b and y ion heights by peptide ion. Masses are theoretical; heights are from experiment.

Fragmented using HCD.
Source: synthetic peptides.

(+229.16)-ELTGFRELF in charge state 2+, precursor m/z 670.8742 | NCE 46
166.086 170 <y1>
279.170 70 <y2>
359.213 799 <b1>
467.271 100 <b6^2>
472.297 470 <b2>
531.793 40 <b7^2>
564.314 70 <y4>
573.345 380 <b3>
630.366 999 <b4>
711.382 50 <y5>
768.404 100 <y6>
777.434 310 <b5>
869.452 80 <y7>
982.536 160 <y8>

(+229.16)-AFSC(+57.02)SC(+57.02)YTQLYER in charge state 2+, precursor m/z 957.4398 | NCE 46
175.119 859 <y1>
301.207 999 <b1>
304.162 90 <y2>
405.211 30 <y6^2>
448.276 430 <b2>
467.225 100 <y3>
535.308 310 <b3>
580.309 60 <y4>
695.338 270 <b4>
708.367 40 <y5>
782.370 200 <b5>
809.415 30 <y6>
942.401 170 <b6>
972.479 20 <y7>
1105.464 40 <b7>
1219.541 20 <y9>

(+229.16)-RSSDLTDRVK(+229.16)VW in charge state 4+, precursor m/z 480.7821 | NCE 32
193.639 104 <b1^2>
205.097 179 <y1>
237.155 60 <b2^2>
304.166 45 <y2>
338.185 879 <b4^2>
387.546 89 <b8^3>
394.727 75 <b5^2>
445.251 104 <b6^2>
458.800 373 <y5^2>
502.764 418 <b7^2>
516.314 149 <y6^2>
566.837 567 <y7^2>
623.379 999 <y8^2>
661.423 89 <y3>
675.362 45 <b4>
680.893 179 <y9^2>
724.409 104 <y10^2>
760.492 134 <y4>
767.925 89 <y11^2>

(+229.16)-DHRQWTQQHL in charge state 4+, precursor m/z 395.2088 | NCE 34
132.102 90 <y1>
213.457 20 <b3^3>
241.632 50 <b2^2>
256.143 30 <b4^3>
269.161 420 <y2>
318.170 60 <b5^3>
319.682 370 <b3^2>
345.197 999 <b1>
383.712 310 <b4^2>
394.539 30 <b7^3>
397.219 30 <y3>
476.751 130 <b5^2>
482.256 50 <b2>
525.278 20 <y4>
527.275 100 <b6^2>
591.304 130 <b7^2>
626.326 30 <y5>
655.334 50 <b8^2>

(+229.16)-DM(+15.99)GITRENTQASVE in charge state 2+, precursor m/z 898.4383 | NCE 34
148.060 190 <y1>
247.129 230 <y2>
334.161 50 <y3>
345.197 999 <b1>
405.198 40 <y4>
492.233 50 <b2>
524.768 30 <b7^2>
549.254 40 <b3>
581.790 40 <b8^2>
624.315 40 <y11^2>
632.314 40 <b9^2>
662.338 110 <b4>
696.343 210 <b10^2>
731.862 200 <b11^2>
763.386 50 <b5>
775.378 380 <b12^2>
824.912 140 <b13^2>
1033.491 80 <y9>
1134.539 50 <y10>
1162.572 10 <b8>
1247.623 30 <y11>
1304.644 110 <y12>
1451.679 30 <y13>

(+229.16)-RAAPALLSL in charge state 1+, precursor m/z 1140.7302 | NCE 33
219.134 60 <y2>
386.271 999 <b1>
457.308 390 <b2>
528.346 609 <b3>
613.392 400 <y6>
684.429 80 <y7>
696.435 200 <b5>
755.466 50 <y8>
809.519 200 <b6>
922.604 300 <b7>
1009.636 370 <b8>

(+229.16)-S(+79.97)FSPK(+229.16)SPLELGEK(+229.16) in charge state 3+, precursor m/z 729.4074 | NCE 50
376.276 999 <y1>
397.169 150 <b1>
505.318 200 <y2>
562.340 579 <y3>
675.424 260 <y4>
778.477 30 <y10^2>
804.466 110 <y5>
917.551 50 <y6>
1014.603 120 <y7>
1101.635 70 <y8>

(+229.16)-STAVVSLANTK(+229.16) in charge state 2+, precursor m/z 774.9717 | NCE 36
317.202 120 <b1>
376.276 150 <y1>
418.250 140 <b2>
477.323 140 <y2>
489.287 360 <b3>
588.355 509 <b4>
591.366 200 <y3>
662.403 280 <y4>
687.424 310 <b5>
774.456 599 <b6>
775.488 999 <y5>
862.520 440 <y6>
887.540 120 <b7>
958.577 170 <b8>
961.588 350 <y7>
1060.656 140 <y8>
1072.620 100 <b9>
1131.693 100 <y9>
1173.668 40 <b10>
1232.741 90 <y10>

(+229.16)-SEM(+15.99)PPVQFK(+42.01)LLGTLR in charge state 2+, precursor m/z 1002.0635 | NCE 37
175.119 290 <y1>
288.203 60 <y2>
317.202 320 <b1>
389.251 20 <y3>
446.245 999 <b2>
559.356 80 <y5>
593.280 220 <b3>
657.401 30 <y11^2>
672.440 80 <y6>
690.333 20 <b4>
705.927 210 <y12^2>
842.546 70 <y7>
886.454 30 <b6>
989.614 110 <y8>
1014.513 30 <b7>
1117.673 100 <y9>
1161.581 30 <b8>
1216.741 40 <y10>
1313.794 200 <y11>
1410.847 440 <y12>
1557.855 10 <b11>

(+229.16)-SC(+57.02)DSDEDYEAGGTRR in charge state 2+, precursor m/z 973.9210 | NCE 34
175.119 999 <y1>
317.202 170 <b1>
331.220 40 <y2>
455.230 50 <y8^2>
477.233 80 <b2>
546.311 40 <y5>
577.265 60 <y10^2>
592.260 839 <b3>
617.348 130 <y6>
678.295 160 <y12^2>
679.292 60 <b4>
746.390 30 <y7>
794.319 659 <b5>
815.824 20 <y14^2>
886.865 340 <b14^2>
909.454 440 <y8>
923.361 170 <b6>
1024.481 60 <y9>
1038.388 859 <b7>
1153.523 210 <y10>
1201.452 100 <b8>
1330.494 220 <b9>
1355.582 160 <y12>
1401.531 90 <b10>
1458.553 40 <b11>
1515.574 40 <b12>
1616.622 50 <b13>
1772.723 160 <b14>

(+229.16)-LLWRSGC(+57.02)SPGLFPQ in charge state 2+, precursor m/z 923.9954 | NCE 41
147.076 390 <y1>
244.129 999 <y2>
343.254 210 <b1>
391.198 60 <y3>
456.338 200 <b2>
551.805 40 <b7^2>
595.321 80 <b8^2>
642.418 90 <b3>
643.847 30 <b9^2>
658.356 120 <y6>
672.358 390 <b10^2>
728.900 90 <b11^2>
798.519 30 <b4>
802.434 20 <b12^2>
942.572 20 <b6>
1102.603 10 <b7>
1189.635 30 <b8>
1343.709 60 <b10>
1456.793 20 <b11>